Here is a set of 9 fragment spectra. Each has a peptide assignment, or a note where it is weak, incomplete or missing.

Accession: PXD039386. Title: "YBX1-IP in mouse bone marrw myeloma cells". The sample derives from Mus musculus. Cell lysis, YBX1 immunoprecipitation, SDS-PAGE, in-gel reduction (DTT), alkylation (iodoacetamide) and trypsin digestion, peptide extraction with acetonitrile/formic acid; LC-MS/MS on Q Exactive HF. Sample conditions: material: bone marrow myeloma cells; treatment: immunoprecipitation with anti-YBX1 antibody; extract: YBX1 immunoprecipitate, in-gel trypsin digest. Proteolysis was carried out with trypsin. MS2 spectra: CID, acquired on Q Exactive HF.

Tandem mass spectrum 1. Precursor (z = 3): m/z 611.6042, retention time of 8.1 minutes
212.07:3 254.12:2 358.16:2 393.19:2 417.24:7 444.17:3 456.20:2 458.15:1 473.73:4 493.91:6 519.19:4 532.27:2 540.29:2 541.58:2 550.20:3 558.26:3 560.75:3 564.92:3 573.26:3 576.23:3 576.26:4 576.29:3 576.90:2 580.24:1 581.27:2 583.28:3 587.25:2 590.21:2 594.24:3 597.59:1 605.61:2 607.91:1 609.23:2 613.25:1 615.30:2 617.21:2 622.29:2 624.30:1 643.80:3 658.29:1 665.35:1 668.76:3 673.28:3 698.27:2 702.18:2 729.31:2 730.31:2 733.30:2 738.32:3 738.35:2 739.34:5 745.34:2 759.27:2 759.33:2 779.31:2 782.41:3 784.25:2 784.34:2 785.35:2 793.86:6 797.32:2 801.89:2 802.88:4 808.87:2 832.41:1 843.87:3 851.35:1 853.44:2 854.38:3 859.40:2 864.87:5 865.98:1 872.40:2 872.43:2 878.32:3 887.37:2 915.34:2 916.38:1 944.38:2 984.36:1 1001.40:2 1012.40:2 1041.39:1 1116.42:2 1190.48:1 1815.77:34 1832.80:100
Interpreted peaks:
212.07 b2-H2O
417.24 y3
444.17 b7++
473.73 y7++
532.27 y4
550.20 b9-NH3++
573.26 y13+++
605.61 precursor-H2O+++
738.35 y11++
793.86 y12-NH3++
832.41 y6
859.40 y13++
984.36 b8-NH3
1001.40 b8
1116.42 b9
1832.80 precursor
Plausible peptides:
1. DNQDREENDK[+57.0215]DLER (35%)

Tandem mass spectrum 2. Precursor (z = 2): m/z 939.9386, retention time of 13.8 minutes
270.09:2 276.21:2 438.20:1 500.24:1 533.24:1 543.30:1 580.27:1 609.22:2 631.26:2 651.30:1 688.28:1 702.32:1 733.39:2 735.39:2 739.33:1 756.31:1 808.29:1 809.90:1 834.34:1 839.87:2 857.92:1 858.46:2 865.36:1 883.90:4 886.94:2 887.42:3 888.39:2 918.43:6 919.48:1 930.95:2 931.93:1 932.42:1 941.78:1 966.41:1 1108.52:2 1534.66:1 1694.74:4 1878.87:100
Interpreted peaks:
930.95 precursor-H2O++
1694.74 y14
1878.87 precursor
Plausible peptides:
1. IAEC[+57.0215]SSQLAEEEEK[+57.0215]AK (10%)
2. IAEC[+57.0215]SSQLAE[+57.0215]EEEKAK (5%)
3. IAEC[+57.0215]SSQLAEE[+57.0215]EEKAK (5%)
4. IAEC[+57.0215]SSQLAEEE[+57.0215]EKAK (5%)
The doubt is over which residue is modified.

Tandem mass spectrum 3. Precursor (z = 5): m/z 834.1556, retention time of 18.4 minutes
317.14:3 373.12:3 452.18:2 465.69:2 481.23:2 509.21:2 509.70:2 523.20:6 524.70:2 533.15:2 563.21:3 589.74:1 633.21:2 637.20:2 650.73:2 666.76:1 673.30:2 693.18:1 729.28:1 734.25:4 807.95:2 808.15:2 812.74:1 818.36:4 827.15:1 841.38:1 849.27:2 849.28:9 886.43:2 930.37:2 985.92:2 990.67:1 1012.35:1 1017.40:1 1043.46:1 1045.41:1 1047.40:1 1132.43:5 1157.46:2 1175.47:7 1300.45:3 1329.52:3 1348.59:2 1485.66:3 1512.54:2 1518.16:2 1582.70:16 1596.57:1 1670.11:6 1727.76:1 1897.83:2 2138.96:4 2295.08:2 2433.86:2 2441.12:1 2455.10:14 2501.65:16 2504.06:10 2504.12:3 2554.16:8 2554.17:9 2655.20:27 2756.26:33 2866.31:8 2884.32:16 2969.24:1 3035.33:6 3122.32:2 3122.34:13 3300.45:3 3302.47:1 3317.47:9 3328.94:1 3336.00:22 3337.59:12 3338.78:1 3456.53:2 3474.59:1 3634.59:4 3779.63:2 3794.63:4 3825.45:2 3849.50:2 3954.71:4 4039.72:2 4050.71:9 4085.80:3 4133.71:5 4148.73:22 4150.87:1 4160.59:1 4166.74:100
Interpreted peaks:
317.14 y2-H2O
373.12 b3
523.20 b8++
533.15 b4
563.21 PVSC[+47.9847]Q internal
633.21 b10-H2O++
637.20 C[+57.0215]C[+57.0215]C[+57.0215]R internal
693.18 b5
734.25 PC[+57.0215]C[+57.0215]C[+57.0215]R internal
841.38 y13++
849.28 b6
1017.40 a8
1045.41 b8
1132.43 b9
1348.59 y10
1485.66 y11
1512.54 b12
1518.16 y24++
1582.70 y12
1596.57 b13-NH3
1897.83 y30++
2138.96 y17
2295.08 y18
2455.10 y19
2554.17 y20
2655.20 y21
2756.26 y22
2866.31 y23-H2O
2884.32 y23
3035.33 y24
3122.34 y25
3300.45 y27-H2O
3456.53 y28-H2O
3474.59 y28
3634.59 y29
3794.63 y30
3954.71 y31
4166.74 precursor
Plausible peptides:
1. DPC[+57.0215]C[+57.0215]C[+57.0215]RPVSC[+47.9847]QTTVC[+57.0215]RPVTC[+57.0215]VPHC[+57.0215]TRPIC[+57.0215]EPC[+57.0215]R (90%)
Calculated monoisotopic mass: 4165.7382 Da
Mass error: +0.8 ppm
Intensity explained: 61%
Cleavages seen: 18 of 32

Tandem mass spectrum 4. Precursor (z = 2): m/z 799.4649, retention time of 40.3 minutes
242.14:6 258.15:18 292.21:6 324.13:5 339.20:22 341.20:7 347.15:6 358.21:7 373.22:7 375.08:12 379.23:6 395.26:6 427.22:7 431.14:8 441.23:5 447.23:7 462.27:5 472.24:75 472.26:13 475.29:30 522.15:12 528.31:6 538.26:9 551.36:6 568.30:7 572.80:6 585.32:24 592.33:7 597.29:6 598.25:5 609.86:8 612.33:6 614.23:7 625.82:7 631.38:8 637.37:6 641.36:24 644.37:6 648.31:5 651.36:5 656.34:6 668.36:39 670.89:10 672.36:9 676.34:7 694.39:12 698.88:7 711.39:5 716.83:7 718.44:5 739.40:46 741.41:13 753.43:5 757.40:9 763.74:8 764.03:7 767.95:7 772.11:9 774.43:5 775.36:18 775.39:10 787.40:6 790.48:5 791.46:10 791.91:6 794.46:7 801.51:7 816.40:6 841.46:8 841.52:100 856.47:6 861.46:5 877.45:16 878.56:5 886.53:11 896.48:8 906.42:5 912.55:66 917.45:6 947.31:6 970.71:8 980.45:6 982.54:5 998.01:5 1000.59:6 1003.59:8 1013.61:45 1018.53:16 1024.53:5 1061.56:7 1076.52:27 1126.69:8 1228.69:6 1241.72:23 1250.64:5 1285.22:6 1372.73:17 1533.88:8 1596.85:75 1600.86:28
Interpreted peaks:
258.15 b2
339.20 b3-H2O
472.24 b4
475.29 y4
585.32 b5
631.38 y6
668.36 b6-H2O
670.89 y13++
739.40 b7-H2O
757.40 b7
841.52 y8
912.55 y9
1013.61 y10
1126.69 y11
1241.72 y12
Plausible peptides:
1. [+57.0215]-LSVDLTAPLGVLQSK (65%)

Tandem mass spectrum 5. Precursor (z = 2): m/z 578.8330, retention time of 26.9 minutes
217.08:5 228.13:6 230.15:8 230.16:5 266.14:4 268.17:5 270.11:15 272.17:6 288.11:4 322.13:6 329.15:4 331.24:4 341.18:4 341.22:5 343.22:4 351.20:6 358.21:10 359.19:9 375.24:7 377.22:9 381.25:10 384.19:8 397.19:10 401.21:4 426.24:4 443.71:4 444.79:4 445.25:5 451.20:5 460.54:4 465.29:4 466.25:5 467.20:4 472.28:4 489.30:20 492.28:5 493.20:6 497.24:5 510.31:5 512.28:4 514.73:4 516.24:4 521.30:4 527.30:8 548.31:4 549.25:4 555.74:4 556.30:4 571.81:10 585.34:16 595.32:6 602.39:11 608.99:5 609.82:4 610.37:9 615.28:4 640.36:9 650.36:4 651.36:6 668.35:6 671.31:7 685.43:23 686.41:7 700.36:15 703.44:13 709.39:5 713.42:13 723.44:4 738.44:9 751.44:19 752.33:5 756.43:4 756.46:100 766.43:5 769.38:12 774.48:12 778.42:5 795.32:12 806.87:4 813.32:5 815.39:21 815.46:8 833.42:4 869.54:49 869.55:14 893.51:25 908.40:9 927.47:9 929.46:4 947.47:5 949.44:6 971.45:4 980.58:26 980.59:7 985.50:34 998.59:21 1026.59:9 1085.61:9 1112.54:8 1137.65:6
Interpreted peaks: nothing assigned
Plausible peptides: no peptide assigned

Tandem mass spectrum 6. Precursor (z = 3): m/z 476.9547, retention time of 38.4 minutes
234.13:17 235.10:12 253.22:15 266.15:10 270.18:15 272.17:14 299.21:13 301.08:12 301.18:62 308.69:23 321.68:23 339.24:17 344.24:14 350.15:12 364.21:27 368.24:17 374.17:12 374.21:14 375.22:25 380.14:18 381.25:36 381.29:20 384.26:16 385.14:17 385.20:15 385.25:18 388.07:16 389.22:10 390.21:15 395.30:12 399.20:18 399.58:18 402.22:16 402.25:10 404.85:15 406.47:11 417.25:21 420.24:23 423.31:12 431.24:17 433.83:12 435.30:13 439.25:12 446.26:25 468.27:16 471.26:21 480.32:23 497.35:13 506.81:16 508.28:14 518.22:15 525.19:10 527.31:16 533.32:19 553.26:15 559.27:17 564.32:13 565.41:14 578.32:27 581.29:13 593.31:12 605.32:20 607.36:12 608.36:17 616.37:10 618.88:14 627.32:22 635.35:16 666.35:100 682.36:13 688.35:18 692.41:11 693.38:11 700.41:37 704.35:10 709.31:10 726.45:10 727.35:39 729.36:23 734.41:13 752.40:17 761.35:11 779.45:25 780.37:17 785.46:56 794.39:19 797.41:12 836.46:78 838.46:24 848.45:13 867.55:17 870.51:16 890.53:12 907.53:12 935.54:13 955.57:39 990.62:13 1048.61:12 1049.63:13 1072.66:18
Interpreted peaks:
301.18 y2
381.25 b4
420.24 y3-H2O
468.27 y8++
553.26 y4
666.35 y5
779.45 y6
836.46 y7
935.54 y8
1048.61 y9
Plausible peptides:
1. GIPILVGLLDHPK[+57.0215] (45%)
2. GIPILVGLLDH[+57.0215]PK (20%)
The doubt is over which residue is modified.

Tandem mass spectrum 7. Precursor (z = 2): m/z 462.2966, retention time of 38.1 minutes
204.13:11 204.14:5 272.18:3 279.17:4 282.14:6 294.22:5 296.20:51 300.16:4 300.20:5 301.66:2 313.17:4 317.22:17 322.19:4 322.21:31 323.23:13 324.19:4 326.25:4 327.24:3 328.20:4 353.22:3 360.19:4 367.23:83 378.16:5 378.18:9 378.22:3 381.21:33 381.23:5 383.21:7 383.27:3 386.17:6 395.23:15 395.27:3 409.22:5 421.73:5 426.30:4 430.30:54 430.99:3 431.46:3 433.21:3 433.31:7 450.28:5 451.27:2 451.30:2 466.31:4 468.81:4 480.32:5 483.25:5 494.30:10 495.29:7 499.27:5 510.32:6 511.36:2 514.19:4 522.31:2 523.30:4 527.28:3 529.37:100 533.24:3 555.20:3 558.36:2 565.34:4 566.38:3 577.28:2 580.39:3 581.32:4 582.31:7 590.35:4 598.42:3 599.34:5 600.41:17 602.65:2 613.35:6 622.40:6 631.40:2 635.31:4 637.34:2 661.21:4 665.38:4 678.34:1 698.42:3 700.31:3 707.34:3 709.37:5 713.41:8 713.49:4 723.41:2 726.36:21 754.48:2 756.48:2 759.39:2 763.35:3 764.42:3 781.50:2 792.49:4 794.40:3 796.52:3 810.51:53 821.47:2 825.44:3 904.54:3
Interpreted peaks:
204.14 y2
282.14 D[-18.0106]LA internal
296.20 a3
300.20 y3-NH3
317.22 y3
324.19 b3
326.25 VLL internal
367.23 a4
381.21 D[-18.0106]LAV internal
383.27 VLLG internal
395.23 b4
430.30 y4
494.30 b5
529.37 y5
600.41 y6
713.49 y7
792.49 y8-H2O
810.51 y8
Plausible peptides:
1. ID[-18.0106]LAVLLGK (90%)
Calculated monoisotopic mass: 922.5852 Da
Mass error: -7.0 ppm
Intensity explained: 56%
Cleavages seen: 7 of 8

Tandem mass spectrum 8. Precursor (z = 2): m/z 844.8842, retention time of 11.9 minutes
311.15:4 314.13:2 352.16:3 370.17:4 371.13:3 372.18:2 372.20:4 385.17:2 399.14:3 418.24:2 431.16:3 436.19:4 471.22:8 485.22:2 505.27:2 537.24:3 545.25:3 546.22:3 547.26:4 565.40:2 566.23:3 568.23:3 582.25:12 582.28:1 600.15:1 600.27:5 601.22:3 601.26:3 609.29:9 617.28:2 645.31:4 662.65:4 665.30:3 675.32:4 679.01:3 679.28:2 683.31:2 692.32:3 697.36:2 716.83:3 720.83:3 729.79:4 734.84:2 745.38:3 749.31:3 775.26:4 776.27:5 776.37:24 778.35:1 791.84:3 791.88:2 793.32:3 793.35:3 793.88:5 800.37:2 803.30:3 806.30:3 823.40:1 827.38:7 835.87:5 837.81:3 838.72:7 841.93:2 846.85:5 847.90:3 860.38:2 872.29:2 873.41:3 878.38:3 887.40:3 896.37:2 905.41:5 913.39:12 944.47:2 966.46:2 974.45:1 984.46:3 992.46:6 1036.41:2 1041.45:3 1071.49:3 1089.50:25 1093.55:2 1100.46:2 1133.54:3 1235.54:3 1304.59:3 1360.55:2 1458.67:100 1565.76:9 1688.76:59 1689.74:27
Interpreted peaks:
314.13 PSE internal
370.17 PGSQ internal
385.17 b4
418.24 y4
505.27 y5
545.25 y10++
582.25 b6-H2O
600.27 b6
609.29 y11++
720.83 y14-H2O++
776.37 y7
835.87 precursor-H2O++
887.40 y8-H2O
896.37 b9-NH3
905.41 y8
913.39 b9
974.45 y9-H2O
992.46 y9
1071.49 y10-H2O
1089.50 y10
1304.59 y12
1458.67 y14
1688.76 precursor
Plausible peptides:
1. ETPGSQPSEPC[+71.0371]SGVSR (75%)

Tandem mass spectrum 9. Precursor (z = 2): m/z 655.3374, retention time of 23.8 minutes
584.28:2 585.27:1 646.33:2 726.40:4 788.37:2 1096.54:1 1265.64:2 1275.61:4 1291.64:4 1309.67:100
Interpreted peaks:
584.28 b5
646.33 precursor-H2O++
726.40 y6
788.37 b7
1096.54 y10
1309.67 precursor
Plausible peptides:
1. [+57.0215]-RPTGDFGFSLR (35%)